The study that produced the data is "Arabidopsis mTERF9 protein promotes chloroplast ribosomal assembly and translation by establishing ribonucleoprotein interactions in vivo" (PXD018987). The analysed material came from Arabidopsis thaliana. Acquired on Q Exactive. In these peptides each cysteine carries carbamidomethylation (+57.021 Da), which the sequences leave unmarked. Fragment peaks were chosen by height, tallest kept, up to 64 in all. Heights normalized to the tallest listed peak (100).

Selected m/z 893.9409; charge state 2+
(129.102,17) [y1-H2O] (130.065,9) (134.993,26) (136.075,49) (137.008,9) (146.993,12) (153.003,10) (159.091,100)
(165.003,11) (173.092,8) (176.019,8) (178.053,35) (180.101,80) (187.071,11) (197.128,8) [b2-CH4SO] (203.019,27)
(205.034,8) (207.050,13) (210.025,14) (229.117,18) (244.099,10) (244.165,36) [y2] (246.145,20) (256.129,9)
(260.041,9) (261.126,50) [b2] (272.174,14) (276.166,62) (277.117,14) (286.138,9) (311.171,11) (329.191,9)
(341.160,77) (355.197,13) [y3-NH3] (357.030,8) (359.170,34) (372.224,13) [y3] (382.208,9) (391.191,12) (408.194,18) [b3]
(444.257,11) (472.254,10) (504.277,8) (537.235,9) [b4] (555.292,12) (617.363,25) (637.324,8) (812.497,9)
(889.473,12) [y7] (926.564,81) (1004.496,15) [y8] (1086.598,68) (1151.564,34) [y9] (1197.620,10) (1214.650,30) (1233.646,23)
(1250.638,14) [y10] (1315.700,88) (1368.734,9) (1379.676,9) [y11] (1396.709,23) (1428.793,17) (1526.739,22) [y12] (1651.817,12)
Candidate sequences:
#1 LM(ox)FEVFDFEQIQPK: firm, 99%
Elemental formula: C84H123N17O24S
Error: +1.4 ppm
Intensity explained: 18%
Backbone bonds with an ion: 8 of 13
Source protein: Ribonuclease III domain-containing protein RNC1, chloroplastic (RNC1, Q9SZV0)
Position in protein: 522-535
Organism: Arabidopsis thaliana
Order not fixed by the main ion series: L1-M2, F8-I11, P13-K14